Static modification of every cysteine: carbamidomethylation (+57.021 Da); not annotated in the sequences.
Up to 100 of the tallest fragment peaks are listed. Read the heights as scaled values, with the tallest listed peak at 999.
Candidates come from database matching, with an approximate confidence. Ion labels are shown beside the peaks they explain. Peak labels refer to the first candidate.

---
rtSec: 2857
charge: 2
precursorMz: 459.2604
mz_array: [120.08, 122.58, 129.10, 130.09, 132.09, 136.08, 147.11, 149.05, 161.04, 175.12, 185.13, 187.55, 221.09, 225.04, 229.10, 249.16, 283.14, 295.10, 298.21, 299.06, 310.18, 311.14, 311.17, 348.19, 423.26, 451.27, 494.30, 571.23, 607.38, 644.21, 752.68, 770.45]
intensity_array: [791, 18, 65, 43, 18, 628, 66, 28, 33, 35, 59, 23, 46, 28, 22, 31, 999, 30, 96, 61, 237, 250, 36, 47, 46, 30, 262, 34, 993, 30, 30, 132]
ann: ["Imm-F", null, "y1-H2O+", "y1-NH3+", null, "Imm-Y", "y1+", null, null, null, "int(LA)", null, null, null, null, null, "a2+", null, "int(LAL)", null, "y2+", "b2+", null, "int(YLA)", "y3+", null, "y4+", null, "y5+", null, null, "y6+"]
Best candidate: FYLALYK
P(correct): 0.99
Elemental formula: C48H68N8O10; Error: +0.4 ppm; Matched intensity: 90%; Bonds covered: 6 of 6; Neutral mass: 916.506 Da

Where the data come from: The sample derives from Homo sapiens. Fragment ions were generated by HCD.